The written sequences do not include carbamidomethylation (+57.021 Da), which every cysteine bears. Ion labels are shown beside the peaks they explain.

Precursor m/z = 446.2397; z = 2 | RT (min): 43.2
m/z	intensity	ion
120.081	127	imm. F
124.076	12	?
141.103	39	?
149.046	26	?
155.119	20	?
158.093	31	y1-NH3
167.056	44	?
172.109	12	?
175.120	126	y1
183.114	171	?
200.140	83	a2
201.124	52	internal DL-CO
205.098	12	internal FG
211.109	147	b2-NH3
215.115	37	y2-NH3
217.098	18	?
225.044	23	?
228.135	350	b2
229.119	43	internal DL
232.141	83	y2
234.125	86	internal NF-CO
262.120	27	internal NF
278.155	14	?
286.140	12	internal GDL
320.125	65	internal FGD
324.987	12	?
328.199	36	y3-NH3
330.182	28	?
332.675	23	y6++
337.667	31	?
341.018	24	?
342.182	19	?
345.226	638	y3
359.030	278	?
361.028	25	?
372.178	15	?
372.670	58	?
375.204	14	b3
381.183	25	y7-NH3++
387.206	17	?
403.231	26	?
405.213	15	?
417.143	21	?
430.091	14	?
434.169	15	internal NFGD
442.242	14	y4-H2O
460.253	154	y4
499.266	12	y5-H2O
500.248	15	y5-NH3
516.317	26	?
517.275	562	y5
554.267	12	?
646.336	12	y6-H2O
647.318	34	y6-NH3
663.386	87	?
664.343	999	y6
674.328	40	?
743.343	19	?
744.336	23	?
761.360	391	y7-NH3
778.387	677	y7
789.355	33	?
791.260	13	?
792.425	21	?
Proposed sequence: INFGDLGR
Probability correct: 0.99
Next best: none found
PTMs: none; Monoisotopic mass: 890.4610 Da; Mass error: +4.3 ppm; Backbone bonds with an ion: 7 of 7; Protein: SERPINE1 mRNA-binding protein 1 (SERBP1, Q8NC51); Position in protein: 357-364; Observed mass: 890.465 Da

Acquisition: The biological source of the sample is Homo sapiens. Fragmentation | HCD.